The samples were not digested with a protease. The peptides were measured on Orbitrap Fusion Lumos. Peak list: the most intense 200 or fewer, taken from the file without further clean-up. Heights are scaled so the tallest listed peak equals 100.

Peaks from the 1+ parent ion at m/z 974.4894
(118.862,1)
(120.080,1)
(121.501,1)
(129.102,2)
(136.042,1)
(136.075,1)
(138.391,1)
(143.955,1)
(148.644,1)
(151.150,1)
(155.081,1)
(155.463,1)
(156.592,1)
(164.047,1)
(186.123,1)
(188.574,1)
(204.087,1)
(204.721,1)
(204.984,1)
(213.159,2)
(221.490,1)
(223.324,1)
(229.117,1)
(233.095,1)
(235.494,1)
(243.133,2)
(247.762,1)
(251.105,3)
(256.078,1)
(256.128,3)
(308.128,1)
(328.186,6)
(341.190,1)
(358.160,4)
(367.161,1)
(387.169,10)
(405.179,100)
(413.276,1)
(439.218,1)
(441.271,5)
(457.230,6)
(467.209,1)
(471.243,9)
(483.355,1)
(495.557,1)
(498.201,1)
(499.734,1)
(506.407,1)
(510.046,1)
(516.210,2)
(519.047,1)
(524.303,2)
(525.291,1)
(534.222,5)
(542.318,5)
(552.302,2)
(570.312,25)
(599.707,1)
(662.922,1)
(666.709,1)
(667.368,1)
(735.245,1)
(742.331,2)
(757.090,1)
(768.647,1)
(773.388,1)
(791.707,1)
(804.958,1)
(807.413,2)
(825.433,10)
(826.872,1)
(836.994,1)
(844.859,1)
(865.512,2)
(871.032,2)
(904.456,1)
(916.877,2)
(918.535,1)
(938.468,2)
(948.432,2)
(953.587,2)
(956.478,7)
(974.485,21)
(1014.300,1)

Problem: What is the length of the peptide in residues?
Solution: 9 residues long.

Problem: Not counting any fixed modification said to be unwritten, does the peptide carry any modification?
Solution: None.

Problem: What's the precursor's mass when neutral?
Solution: 973.482 Da = 1 × (m/z − 1.00728).

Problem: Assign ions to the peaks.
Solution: 251.11 [y2] | 308.13 [y3] | 405.18 [y4] | 534.22 [y5] | 213.16 [b2] | 328.19 [b3] | 441.27 [b4] | 570.31 [b5] | 667.37 [b6] | 825.43 [b8] | 233.10 [y2-H2O] | 387.17 [y4-H2O] | 516.21 [y5-H2O] | 552.30 [b5-H2O] | 413.28 [a4] | 542.32 [a5] | 956.48 [prec-H2O] | 974.49 [prec] | 155.08 [PG internal] | 229.12 [DL internal] | 243.13 [LE internal] | 256.13 [PGT internal] | 358.16 [DLE internal] | 457.23 [VDLE internal]

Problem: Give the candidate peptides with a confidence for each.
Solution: LVDLEPGTM
Match confidence: high

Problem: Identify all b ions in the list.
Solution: b2, b3, b4, b5, b6 and b8.

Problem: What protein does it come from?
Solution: Tubulin beta-3 chain (TUBB3, Q13509), residues 65 to 73 (shared; other genes: 9).

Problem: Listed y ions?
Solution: y2, y3, y4 and y5.

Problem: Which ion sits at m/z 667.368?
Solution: mz=667.368; ion=b6; description=the first 6 residues (LVDLEP), charge 1+